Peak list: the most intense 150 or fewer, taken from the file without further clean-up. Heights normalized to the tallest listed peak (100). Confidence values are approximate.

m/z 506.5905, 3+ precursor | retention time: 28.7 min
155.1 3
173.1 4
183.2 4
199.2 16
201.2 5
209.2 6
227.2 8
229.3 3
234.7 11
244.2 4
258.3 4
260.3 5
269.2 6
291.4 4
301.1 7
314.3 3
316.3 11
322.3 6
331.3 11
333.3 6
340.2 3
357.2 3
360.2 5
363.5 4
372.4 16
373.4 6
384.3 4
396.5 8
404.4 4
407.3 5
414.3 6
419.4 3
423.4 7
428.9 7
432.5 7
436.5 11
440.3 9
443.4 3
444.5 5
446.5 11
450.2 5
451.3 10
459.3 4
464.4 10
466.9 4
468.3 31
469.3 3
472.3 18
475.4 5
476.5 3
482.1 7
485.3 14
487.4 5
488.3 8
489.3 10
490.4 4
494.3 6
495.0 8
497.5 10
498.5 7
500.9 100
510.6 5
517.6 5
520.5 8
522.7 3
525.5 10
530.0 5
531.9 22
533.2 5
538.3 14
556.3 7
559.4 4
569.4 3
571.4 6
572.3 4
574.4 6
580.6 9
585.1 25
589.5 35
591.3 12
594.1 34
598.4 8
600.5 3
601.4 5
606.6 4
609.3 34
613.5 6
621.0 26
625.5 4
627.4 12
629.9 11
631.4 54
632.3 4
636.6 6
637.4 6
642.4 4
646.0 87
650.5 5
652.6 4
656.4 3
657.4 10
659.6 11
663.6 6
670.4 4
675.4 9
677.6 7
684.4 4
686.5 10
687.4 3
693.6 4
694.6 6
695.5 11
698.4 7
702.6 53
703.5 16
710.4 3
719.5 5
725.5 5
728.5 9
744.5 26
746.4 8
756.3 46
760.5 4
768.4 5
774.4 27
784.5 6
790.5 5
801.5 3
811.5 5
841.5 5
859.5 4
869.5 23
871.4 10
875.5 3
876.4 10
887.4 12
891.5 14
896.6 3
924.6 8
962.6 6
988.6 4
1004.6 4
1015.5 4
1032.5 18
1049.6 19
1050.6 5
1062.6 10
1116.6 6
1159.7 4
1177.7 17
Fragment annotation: y2 = 260.3, y3 = 331.3, y4 = 468.3, y4^2 = 234.7, y5 = 631.4, y5^2 = 316.3, y6 = 744.5, y7 = 891.5, y7^2 = 446.5, y8 = 962.6, y9 = 1049.6, y9^2 = 525.5, y10^2 = 594.1, y11^2 = 659.6, b2 = 201.2, b5 = 556.3, b6 = 627.4, b7 = 774.4, b8 = 887.4, b11^2 = 629.9, b12^2 = 686.5, y4-NH3 = 451.3, b2-H2O = 183.2, b5-H2O = 538.3, b6-H2O = 609.3, b7-H2O = 756.3, b8-H2O = 869.5, b11-H2O^2 = 621.0, precursor-H2O^3 = 500.9, y5 13C = 632.3
Interpretation: EAMHSAFLYHAIK
ID confidence: very strong, 99%
PTMs: none; Precursor mass error: +0.0 ppm; Bond coverage: 11 of 12

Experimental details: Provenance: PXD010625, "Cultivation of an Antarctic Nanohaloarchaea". Sample conditions: run type: fraction series; organism: Candidatus Nanohaloarchaeum antarcticus with Halorubrum lacusprofundi (enrichment co-culture); material: cells (whole cell protein extract); extract: SDS-PAGE gel slice, in-gel trypsin digest; fraction: gel slice 95-175 kDa. The sample was digested using trypsin. The data come from Orbitrap Fusion Lumos. Expect fragment mass errors of up to 0.5 m/z.